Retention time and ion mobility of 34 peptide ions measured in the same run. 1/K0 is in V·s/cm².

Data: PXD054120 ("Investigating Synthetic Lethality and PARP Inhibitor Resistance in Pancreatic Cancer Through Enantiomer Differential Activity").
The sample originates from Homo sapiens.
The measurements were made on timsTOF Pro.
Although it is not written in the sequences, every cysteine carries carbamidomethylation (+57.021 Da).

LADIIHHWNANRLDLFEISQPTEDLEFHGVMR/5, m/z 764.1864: 47.5 min, 1/K0 1.034
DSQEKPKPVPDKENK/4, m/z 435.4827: 7.3 min, 1/K0 0.775
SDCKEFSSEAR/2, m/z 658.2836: 13.1 min, 1/K0 0.948
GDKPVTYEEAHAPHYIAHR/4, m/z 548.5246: 17.6 min, 1/K0 0.819
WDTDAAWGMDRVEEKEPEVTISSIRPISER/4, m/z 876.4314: 40.5 min, 1/K0 1.100
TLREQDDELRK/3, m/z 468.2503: 12.8 min, 1/K0 0.762
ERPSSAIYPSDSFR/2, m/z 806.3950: 24.9 min, 1/K0 1.059
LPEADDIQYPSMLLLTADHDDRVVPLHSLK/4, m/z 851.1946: 46.5 min, 1/K0 1.073
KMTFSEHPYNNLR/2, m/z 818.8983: 21.4 min, 1/K0 1.056
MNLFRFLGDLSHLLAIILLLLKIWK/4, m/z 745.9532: 58.8 min, 1/K0 0.994
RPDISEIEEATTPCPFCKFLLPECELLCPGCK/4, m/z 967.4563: 54.9 min, 1/K0 1.173
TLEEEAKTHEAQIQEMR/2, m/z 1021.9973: 26.1 min, 1/K0 1.198
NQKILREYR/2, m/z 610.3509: 15.3 min, 1/K0 0.938
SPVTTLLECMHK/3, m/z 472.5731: 36.1 min, 1/K0 0.790
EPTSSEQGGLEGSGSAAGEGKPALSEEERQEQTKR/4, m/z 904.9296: 19.8 min, 1/K0 1.097
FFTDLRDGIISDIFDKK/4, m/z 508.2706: 49.1 min, 1/K0 0.835
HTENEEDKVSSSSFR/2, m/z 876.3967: 15.1 min, 1/K0 1.047
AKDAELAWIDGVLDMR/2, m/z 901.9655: 51.0 min, 1/K0 1.137
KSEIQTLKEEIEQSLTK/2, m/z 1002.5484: 41.1 min, 1/K0 1.165
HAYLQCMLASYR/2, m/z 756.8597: 32.5 min, 1/K0 1.032
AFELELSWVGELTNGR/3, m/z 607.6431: 58.9 min, 1/K0 0.869
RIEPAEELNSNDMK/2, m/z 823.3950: 22.7 min, 1/K0 1.059
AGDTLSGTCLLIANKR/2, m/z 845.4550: 30.3 min, 1/K0 1.152
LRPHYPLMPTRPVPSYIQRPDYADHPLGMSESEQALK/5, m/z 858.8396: 34.9 min, 1/K0 1.051
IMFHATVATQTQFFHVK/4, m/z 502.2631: 57.9 min, 1/K0 0.844
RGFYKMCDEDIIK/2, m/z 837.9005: 27.8 min, 1/K0 1.071
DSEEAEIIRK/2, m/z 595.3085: 18.7 min, 1/K0 0.898
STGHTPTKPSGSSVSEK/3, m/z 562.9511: 7.6 min, 1/K0 0.817
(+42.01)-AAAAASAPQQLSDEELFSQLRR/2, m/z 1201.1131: 44.7 min, 1/K0 1.337
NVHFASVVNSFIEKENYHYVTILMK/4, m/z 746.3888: 46.8 min, 1/K0 1.005
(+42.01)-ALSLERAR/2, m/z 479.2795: 24.0 min, 1/K0 0.843
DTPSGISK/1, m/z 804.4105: 12.8 min, 1/K0 1.178
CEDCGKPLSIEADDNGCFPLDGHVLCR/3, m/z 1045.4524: 37.9 min, 1/K0 1.035
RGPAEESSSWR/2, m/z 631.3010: 14.4 min, 1/K0 0.918